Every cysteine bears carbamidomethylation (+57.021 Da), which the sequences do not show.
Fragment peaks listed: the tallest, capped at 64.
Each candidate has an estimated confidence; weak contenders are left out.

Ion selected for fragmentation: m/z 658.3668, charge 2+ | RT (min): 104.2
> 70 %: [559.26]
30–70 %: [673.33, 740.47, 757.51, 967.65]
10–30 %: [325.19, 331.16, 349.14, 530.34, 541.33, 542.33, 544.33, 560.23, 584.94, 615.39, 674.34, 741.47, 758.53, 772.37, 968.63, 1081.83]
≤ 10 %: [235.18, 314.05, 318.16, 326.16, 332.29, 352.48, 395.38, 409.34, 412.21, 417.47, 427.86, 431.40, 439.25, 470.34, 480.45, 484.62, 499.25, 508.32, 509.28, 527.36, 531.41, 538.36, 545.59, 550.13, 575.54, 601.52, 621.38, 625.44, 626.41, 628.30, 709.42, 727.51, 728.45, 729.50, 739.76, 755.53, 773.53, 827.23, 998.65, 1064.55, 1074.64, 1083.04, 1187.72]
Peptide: [+26.0157]-YKIIVNPINSE
Estimated probability: 85%
Competing matches: anything else, 15%
Residues the ladder does not order: Y1-K2, P7-I8
Interpreted peaks:
- 235.18: y_2
- 349.14: y_3
- 559.26: y_5
- 673.33: y_6
- 772.37: y_7
- 998.65: y_9
- 318.16: b_2
- 431.40: b_3
- 544.33: b_4
- 757.51: b_6
- 967.65: b_8
- 584.94: b_10(2+)
- 331.16: y_3-H2O
- 527.36: b_4-NH3
- 625.44: b_5-H2O
- 740.47: b_6-NH3
- 1064.55: b_9-NH3
- 615.39: a_5
- 541.33: b_9(2+) or y_5-H2O
- 560.23: y_5+i
- 674.34: y_6+i
- 741.47: b_6-NH3+i
- 758.53: b_6+i
- 773.53: y_7+i
- 968.63: b_8+i

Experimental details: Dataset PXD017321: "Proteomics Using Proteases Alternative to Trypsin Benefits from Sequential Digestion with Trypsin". The specimen is from Schizosaccharomyces pombe OY26. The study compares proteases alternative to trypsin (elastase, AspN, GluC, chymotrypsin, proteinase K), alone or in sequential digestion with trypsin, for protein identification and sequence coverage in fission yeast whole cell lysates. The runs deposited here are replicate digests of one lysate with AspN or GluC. Sample conditions: strain: oy26; material: whole cell lysate; extract: in-gel digest with GluC. Enzyme: Glu-C. How were the spectra acquired? On LTQ Orbitrap Elite, using CID. MS2 resolution: low (0.5 m/z tolerance).